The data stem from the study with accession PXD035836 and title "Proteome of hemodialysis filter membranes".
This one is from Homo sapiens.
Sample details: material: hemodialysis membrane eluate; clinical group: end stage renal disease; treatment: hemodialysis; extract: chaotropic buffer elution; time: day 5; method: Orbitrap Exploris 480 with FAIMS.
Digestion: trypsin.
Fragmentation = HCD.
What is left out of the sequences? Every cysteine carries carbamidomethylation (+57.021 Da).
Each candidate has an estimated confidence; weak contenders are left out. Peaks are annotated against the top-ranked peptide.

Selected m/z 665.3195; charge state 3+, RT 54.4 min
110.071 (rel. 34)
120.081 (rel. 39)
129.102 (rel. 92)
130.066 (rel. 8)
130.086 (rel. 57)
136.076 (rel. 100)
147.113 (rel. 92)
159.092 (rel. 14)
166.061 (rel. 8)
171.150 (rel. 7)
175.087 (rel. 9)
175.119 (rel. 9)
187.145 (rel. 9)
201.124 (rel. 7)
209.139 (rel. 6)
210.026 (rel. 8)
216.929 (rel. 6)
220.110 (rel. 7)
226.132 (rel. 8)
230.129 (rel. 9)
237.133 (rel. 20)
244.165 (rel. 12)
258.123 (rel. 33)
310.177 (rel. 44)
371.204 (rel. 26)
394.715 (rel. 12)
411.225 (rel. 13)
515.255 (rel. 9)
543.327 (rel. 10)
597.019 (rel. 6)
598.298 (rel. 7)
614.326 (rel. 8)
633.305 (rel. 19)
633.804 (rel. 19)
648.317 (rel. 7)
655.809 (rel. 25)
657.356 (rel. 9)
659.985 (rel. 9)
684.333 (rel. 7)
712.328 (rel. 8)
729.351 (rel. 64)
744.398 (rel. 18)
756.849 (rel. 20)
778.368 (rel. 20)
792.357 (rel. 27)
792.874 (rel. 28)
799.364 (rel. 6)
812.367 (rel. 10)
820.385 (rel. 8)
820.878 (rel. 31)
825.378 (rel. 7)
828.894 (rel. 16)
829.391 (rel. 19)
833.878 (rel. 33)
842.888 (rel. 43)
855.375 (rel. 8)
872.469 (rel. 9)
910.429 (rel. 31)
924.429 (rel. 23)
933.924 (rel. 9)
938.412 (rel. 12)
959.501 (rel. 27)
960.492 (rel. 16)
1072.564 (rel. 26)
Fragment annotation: 147.113 [y1]; 310.177 [y2]; 411.225 [y3]; 684.333 [y5]; 799.364 [y6]; 633.305 [y9²⁺]; 812.367 [y13²⁺]; 371.204 [b3]; 515.255 [b5]; 614.326 [b6]; 729.351 [b7]; 598.298 [b10²⁺]; 655.809 [b11²⁺]; 756.849 [b12²⁺]; 792.357 [b13²⁺]; 842.888 [b14²⁺]; 924.429 [b15²⁺]; 129.102 [y1-H2O]; 130.086 [y1-NH3]; 910.429 [y15-H2O²⁺]; 120.081 [b2-NH3²⁺]; 712.328 [b7-NH3]; 833.878 [b14-H2O²⁺]; 136.076 [Y immonium]; 159.092 [W immonium]; 633.804 [y9²⁺+i]
Matches:
#1 RVDGSVDFYRDW[Oxidation]ATYK 0.90
Modified residues: oxidation on W12
From protein: Ficolin-2 (FCN2, Q15485)
Observed mass: 1992.937 Da
Stretches of unproven order: R1-D3, G4-S5, F8-R10